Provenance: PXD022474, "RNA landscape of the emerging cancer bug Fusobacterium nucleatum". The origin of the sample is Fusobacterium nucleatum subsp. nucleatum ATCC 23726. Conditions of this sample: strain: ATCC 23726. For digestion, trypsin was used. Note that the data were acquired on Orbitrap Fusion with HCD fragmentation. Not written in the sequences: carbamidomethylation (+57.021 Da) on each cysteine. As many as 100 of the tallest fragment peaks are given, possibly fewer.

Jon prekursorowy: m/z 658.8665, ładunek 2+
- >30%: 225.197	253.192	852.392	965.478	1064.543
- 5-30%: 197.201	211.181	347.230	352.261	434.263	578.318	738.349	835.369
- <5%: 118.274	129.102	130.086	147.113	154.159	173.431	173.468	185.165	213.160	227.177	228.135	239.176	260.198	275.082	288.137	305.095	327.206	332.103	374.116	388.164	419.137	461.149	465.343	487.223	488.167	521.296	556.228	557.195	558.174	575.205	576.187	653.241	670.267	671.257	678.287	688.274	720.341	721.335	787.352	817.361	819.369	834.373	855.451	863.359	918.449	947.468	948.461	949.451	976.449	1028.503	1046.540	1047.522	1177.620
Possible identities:
  [+26.0157]-ILVINCGSSSLK | medium, 80%
  none of these | very low, 20%
Neutral mass: 1315.718 Da
Peak identities:
- y1-H2O, 129.102
- y1-NH3, 130.086
- y1, 147.113
- internal-LV-CO, 185.165
- internal-LV, 213.160
- a2, 225.197
- internal-IN, 228.135
- b2, 253.192
- y2, 260.198
- internal-NC, 275.082
- internal-CGS, 305.095
- internal-VIN, 327.206
- internal-NCG, 332.103
- y3, 347.230
- b3, 352.261
- internal-INC, 388.164
- internal-NCGS, 419.137
- y4, 434.263
- b4, 465.343
- y5, 521.296
- y6, 578.318
- y7-H2O, 720.341
- y7, 738.349
- y8-H2O, 834.373
- y8-NH3, 835.369
- y8, 852.392
- y9-H2O, 947.468
- y9, 965.478
- y10-H2O, 1046.540
- y10-NH3, 1047.522
- y10, 1064.543
- y11, 1177.620